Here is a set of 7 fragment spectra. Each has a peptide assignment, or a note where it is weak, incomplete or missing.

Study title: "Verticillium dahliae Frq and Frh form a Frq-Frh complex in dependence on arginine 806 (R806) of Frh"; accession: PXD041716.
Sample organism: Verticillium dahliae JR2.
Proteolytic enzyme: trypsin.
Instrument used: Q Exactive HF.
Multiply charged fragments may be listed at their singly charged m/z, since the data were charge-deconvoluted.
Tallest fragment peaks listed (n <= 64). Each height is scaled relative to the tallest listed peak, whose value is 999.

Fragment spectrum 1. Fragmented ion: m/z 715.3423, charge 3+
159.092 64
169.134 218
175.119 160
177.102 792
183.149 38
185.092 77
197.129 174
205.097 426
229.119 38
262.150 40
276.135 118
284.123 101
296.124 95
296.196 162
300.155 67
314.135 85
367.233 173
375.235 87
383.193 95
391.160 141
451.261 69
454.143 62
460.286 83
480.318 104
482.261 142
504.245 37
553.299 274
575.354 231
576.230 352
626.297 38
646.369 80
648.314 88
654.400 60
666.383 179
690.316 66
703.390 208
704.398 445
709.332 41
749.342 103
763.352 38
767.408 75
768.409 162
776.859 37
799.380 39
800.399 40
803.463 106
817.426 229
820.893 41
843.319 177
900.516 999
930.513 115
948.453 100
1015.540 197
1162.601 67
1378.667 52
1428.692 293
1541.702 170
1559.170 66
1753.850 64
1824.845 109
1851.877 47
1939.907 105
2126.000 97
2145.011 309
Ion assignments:
175.119  y1 +R
460.286  y4 +LAT
646.369  y5 +W
703.390  y6 +G
817.426  y7 +N
930.513  y8 +L
1541.702  y15
820.893  y16 2+ +V
1753.850  y17 +L
1939.907  y19 +AD
205.097  b2 +GF
276.135  b3 +A
391.160  b4 +D
504.245  b5 +L
843.319  b8 +VSD[Cation:Ca]
800.399  y7-NH3
177.102  a2
709.332  precursor-H2O 3+
300.155  internal-ADL
159.092  immonium W
Leading candidate: GFADLVSDAGAATLNGWLATR and a calcium ion in place of two protons (+37.947 Da), position not fixed by the fragments
Confidence: 0.90
Precursor neutral mass: 2143.005 Da

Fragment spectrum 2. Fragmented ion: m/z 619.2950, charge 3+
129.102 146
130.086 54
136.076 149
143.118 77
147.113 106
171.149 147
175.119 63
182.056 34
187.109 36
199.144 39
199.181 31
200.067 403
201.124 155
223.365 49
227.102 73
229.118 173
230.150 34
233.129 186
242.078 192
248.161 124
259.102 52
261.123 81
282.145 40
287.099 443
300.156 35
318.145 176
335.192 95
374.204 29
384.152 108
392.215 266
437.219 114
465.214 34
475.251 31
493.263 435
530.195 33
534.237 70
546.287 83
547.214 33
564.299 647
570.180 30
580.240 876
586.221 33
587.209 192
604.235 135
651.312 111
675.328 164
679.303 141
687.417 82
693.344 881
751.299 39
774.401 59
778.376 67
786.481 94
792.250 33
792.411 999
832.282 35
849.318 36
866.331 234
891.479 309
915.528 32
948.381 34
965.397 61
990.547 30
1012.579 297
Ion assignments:
147.113  y1 +K
248.161  y2 +T
335.192  y3 +S
392.215  y4 +G
493.263  y5 +T
564.299  y6 +A
693.344  y7 +E
792.411  y8 +V
891.479  y9 +V
990.547  y10 +V
287.099  b2 +[Carbamidomethyl]-DN
384.152  b3 +P
547.214  b4 +Y
604.235  b5 +G
751.299  b6 +F
866.331  b7 +D
965.397  b8 +V
129.102  y1-H2O
130.086  y1-NH3
230.150  y2-H2O
374.204  y4-H2O
475.251  y5-H2O
546.287  y6-H2O
675.328  y7-H2O
774.401  y8-H2O
586.221  b5-H2O
587.209  b5-NH3
948.381  b8-NH3
259.102  a2
171.149  internal-VV-CO
199.144  internal-VV
201.124  internal-VE-CO
229.118  internal-VE
233.129  internal-PY-CO
261.123  internal-PY
282.145  internal-VEA-H2O
300.156  internal-VEA
318.145  internal-PYG
465.214  internal-PYGF
580.240  internal-PYGFD
136.076  immonium Y
Leading candidate: [Carbamidomethyl]-DNPYGFDVVVEATGSTK
Confidence: 0.70
Next best: something else (0.30)
Precursor neutral mass: 1854.863 Da

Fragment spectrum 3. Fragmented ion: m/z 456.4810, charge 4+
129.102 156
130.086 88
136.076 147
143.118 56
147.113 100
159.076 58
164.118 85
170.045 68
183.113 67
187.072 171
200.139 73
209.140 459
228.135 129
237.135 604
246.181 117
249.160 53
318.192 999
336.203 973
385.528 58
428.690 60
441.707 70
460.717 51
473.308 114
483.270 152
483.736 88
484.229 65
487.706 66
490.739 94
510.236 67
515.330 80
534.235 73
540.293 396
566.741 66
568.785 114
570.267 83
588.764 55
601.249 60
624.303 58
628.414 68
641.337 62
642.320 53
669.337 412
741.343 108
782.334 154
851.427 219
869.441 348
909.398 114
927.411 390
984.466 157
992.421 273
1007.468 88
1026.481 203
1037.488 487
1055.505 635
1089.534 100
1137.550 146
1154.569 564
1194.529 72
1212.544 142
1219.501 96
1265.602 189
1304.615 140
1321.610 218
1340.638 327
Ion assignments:
147.113  y1 +K
246.181  y2 +V
473.308  y4 +NI
984.466  y9
1055.505  y10 +A
1154.569  y11 +V
1340.638  y13 +GE
237.135  b2 +HV
336.203  b3 +V
483.270  b4 +F
540.293  b5 +G
669.337  b6 +E
992.421  b9 +VAD[Cation:Ca]
129.102  y1-H2O
130.086  y1-NH3
483.736  y9-H2O 2+
484.229  y9-NH3 2+
1037.488  y10-H2O
1137.550  y11-NH3
568.785  y11-H2O 2+
1265.602  y12-H2O
318.192  b3-H2O
487.706  b9-H2O 2+
566.741  b11-H2O 2+
1219.501  b12-H2O
209.140  a2
641.337  a6
159.076  internal-AS
187.072  internal-GE
200.139  internal-LN-CO
228.135  internal-LN
Leading candidate: HVVFGEVADASSLNIVK with a calcium ion in place of two protons (+37.947 Da) (unlocalised)
Confidence: 0.90
Precursor neutral mass: 1821.895 Da

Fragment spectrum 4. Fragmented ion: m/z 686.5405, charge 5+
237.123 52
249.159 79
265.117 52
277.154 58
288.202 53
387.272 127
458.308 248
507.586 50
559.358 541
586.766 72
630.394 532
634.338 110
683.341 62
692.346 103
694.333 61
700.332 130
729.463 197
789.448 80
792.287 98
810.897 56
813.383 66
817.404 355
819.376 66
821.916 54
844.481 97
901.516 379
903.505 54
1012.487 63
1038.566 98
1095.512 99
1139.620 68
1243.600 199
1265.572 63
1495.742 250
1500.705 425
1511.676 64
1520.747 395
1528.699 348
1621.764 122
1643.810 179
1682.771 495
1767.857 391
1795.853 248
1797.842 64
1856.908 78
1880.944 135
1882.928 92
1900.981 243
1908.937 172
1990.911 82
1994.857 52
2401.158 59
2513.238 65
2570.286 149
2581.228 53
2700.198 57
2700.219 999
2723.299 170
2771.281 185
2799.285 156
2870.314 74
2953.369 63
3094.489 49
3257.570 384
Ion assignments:
288.202  y2 +IR
387.272  y3 +V
458.308  y4 +A
559.358  y5 +T
630.394  y6 +A
729.463  y7 +V
844.481  y8 +D
901.516  y9 +G
1038.566  y10 +H
1139.620  y11 +T
692.346  y13 2+ +DE
1520.747  y14 +H
507.586  y14 3+
1900.981  y18
634.338  y18 3+
2581.228  y25
2723.299  y27 +AA
1528.699  b16
1682.771  b18 +PG
1795.853  b19 +L
1908.937  b20 +L
2700.219  b27
2799.285  b28 +V
2870.314  b29 +A
683.341  y13-H2O 2+
1511.676  b16-NH3
2953.369  b30-H2O
1500.705  a16
1767.857  a19
1880.944  a20
2771.281  a28
237.123  internal-YT-CO
265.117  internal-YT
Leading candidate: AVYTTAVAAGAASVQEPGLLHDETHGDVATAVIR plus a calcium ion in place of two protons (+37.947 Da), site not determined
Confidence: 0.90
Precursor neutral mass: 3427.666 Da

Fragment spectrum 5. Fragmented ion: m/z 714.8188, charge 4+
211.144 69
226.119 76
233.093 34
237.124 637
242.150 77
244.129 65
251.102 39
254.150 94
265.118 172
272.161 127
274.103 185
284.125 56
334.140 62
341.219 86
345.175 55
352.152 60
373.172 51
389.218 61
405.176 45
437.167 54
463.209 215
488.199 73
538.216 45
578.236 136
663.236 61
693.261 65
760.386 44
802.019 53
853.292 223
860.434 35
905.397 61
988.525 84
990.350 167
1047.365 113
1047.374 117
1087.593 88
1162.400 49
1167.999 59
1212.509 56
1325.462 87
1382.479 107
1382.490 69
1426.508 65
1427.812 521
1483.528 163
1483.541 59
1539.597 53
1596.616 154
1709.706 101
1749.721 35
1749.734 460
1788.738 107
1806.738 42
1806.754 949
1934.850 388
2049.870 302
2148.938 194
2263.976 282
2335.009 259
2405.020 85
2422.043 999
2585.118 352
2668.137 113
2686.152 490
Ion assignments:
463.209  y3 +C[Carbamidomethyl]QR
578.236  y4 +D
693.261  y5 +D
853.292  y6 +C[Carbamidomethyl]
1047.374  y7 +H[Carbamidomethyl]
1162.400  y8 +D
1325.462  y9 +Y
663.236  y9 2+
1382.490  y10 +G
1483.528  y11 +T
1596.616  y12 +L
1709.706  y13 +L
1806.754  y14 +P
1934.850  y15 +K
2049.870  y16 +D
2148.938  y17 +V
2263.976  y18 +D
2335.009  y19 +A
1167.999  y19 2+
2422.043  y20 +S
2585.118  y21 +Y
2686.152  y22 +T
272.161  b3 +AVT
1788.738  y14-H2O
2405.020  y20-NH3
2668.137  y22-H2O
254.150  b3-H2O
211.144  internal-PL
233.093  internal-YS-H2O
237.124  internal-TY-CO
244.129  internal-DK
251.102  internal-YS
265.118  internal-TY
274.103  internal-SAD
334.140  internal-TYS-H2O
352.152  internal-TYS
373.172  internal-SADV
437.167  internal-YSAD
Leading candidate: AVTYSADVDKPLLTGYDH[Carbamidomethyl]C[Carbamidomethyl]DDC[Carbamidomethyl]QR
Confidence: 0.45
Next best: AVTYSADVDKPLLTGYD[Carbamidomethyl]HC[Carbamidomethyl]DDC[Carbamidomethyl]QR (0.30); something else (0.25)
Localization is not certain.
Precursor neutral mass: 2855.246 Da

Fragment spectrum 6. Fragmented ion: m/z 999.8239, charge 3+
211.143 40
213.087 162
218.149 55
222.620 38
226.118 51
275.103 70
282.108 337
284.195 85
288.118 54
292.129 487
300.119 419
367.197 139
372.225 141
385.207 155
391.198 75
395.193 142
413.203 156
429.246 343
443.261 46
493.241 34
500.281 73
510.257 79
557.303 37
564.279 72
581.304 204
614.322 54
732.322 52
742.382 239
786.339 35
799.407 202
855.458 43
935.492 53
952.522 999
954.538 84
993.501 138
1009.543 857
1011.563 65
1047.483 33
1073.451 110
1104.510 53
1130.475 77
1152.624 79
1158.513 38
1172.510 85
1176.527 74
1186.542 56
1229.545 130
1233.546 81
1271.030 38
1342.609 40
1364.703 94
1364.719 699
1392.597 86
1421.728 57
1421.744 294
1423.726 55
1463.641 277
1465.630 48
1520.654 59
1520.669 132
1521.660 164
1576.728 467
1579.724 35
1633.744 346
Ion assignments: none
Leading candidate: unidentified
Precursor neutral mass: 2996.450 Da

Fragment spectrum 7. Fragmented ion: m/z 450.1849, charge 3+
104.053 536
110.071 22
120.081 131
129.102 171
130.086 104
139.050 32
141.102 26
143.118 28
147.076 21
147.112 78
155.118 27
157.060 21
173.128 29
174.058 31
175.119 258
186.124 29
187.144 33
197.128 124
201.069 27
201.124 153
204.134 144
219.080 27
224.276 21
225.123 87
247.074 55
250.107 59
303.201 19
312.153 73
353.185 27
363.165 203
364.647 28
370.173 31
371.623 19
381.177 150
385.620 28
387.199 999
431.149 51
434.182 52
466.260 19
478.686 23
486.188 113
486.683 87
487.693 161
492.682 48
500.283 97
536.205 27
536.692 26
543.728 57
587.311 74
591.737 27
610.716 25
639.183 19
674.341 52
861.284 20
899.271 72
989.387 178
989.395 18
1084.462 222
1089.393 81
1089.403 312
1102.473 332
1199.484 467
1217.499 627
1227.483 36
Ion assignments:
147.112  y1 +K
204.134  y2 +G
303.201  y3 +V
989.387  y8
1102.473  y9 +I
1217.499  y10 +D
247.074  b2 +MD
899.271  b7
129.102  y1-H2O
130.086  y1-NH3
186.124  y2-H2O
486.188  y8-H2O 2+
486.683  y8-NH3 2+
1084.462  y9-H2O
1199.484  y10-H2O
219.080  a2
104.053  immonium M
120.081  immonium F
Leading candidate: MDINEEEFVGK, carrying a calcium ion in place of two protons (+37.947 Da) at an undetermined site
Confidence: 0.90
Precursor neutral mass: 1347.533 Da